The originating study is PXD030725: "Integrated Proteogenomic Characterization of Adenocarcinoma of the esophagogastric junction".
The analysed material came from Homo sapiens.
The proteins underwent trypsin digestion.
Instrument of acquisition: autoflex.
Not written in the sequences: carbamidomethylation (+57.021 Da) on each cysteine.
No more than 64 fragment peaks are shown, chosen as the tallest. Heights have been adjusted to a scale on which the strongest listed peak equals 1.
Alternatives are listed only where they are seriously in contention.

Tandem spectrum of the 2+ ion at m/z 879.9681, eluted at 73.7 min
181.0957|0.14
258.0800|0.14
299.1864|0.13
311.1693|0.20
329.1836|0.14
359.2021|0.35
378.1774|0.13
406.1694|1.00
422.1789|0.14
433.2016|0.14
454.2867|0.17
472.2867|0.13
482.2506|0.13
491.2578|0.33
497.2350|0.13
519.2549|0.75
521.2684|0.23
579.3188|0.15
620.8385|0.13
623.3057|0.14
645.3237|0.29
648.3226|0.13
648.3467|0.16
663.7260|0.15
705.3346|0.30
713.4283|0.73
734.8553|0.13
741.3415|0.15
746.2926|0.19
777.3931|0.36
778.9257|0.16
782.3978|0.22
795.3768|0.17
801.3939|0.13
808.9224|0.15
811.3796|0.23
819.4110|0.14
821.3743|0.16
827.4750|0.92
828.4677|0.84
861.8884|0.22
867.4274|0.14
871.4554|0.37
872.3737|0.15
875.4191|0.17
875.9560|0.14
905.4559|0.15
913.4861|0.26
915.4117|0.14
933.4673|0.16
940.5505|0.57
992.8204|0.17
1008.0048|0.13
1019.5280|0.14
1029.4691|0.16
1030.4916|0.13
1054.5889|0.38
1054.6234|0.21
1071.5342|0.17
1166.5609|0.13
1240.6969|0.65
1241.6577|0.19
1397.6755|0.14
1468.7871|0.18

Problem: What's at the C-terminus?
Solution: S (serine).

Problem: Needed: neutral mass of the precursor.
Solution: 1757.922 Da, i.e. (m/z − 1.00728) × 2.

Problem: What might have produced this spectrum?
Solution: YQNIWNINLQLRPS
Posterior probability: 0.99
Runners-up: none

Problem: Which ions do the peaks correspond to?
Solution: 359.20 is y3 | 472.29 is y4 | 713.43 is y6 | 827.48 is y7 | 940.55 is y8 | 1054.59 is y9 | 1240.70 is y10 | 620.84 is y10(2+) | 406.17 is b3 | 519.25 is b4 | 705.33 is b5 | 778.93 is b12(2+) | 1029.47 is b8-NH3 | 378.18 is a3 | 491.26 is a4 | 871.46 is p-NH3(2+)

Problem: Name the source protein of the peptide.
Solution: Glutathione S-transferase kappa 1 (GSTK1, Q9Y2Q3), residues 29 to 42.

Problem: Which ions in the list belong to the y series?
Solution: y3, y4, y6, y7, y8, y9 and y10.